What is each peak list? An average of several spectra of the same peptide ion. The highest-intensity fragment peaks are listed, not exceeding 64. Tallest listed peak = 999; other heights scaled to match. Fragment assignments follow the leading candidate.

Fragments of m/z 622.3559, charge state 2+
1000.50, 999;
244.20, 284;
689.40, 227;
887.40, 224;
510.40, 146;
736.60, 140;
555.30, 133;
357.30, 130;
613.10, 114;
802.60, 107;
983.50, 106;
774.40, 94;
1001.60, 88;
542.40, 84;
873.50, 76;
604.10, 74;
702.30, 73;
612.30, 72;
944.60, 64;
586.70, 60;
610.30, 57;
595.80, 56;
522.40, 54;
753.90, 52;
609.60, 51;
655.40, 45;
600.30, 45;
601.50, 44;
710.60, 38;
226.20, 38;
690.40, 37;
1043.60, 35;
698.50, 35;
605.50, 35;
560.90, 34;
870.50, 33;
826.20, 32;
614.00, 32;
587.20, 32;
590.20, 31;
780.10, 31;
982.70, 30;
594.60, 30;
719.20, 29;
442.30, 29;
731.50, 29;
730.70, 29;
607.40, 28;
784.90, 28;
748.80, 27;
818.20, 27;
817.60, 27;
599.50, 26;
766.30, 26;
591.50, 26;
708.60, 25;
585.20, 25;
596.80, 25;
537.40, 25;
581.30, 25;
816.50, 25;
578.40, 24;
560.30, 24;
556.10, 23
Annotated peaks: {"1000.50": "b10", "244.20": "y2", "689.40": "y6", "887.40": "b9", "555.30": "b6", "357.30": "y3", "802.60": "y7", "983.50": "b10-NH3", "1001.60": "b10 M+1", "542.40": "y5", "873.50": "y8", "702.30": "b7", "944.60": "y9", "226.20": "y2-H2O", "690.40": "y6 M+1", "1043.60": "y10", "870.50": "b9-NH3", "442.30": "b5", "537.40": "b6-H2O", "816.50": "b8"}
Leading candidate: AEVAALFNAIPK - 99%
PTMs: none
Chemical formula: C58H94N14O16
Calculated mass: 1242.6972 Da
Bond coverage: 9 of 11
Protein's organism: Schizosaccharomyces pombe
Order not shown by the fragments: A1-E2, P11-K12

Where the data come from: Taxonomy: Schizosaccharomyces pombe. The technique used to fragment the peptides was CID. Expect fragment mass errors of up to 0.5 m/z.